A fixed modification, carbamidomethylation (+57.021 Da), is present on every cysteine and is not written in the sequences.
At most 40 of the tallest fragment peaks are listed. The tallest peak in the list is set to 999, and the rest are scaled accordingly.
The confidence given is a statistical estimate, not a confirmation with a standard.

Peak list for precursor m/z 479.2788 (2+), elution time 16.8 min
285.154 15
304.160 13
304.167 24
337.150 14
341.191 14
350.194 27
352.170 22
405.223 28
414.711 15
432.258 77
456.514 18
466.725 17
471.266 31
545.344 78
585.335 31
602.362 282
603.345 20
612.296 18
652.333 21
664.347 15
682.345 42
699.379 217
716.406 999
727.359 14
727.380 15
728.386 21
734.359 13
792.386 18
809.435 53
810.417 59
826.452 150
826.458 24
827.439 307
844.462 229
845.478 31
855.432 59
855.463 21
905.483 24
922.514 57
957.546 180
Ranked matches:
* LQNGLKER (confidence 99%)
Modified residues: none
Formula: C40H72N14O13
Theoretical neutral mass: 956.5403 Da
Explained intensity: 79%
Cleavages seen: 6 of 7
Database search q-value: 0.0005
Neutral mass: 956.543 Da
Annotation:
y2 304.160
y3 432.258
y4 545.344
y5 602.362
y6 716.406
y7 844.462
y5-NH3 585.335
y6-NH3 699.379
y6-NH3++ 350.194
y7-H2O 826.452
y7-NH3 827.439
precursor 957.546
NGL internal 285.154

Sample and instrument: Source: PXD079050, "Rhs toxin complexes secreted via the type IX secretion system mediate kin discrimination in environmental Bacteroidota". The sample analysed here came from Chryseobacterium nematophagum. Sample details: material: culture supernatant (secreted proteins); time: overnight culture; extract: TCA precipitation. Digested with trypsin. The mass spectrometer was timsTOF HT.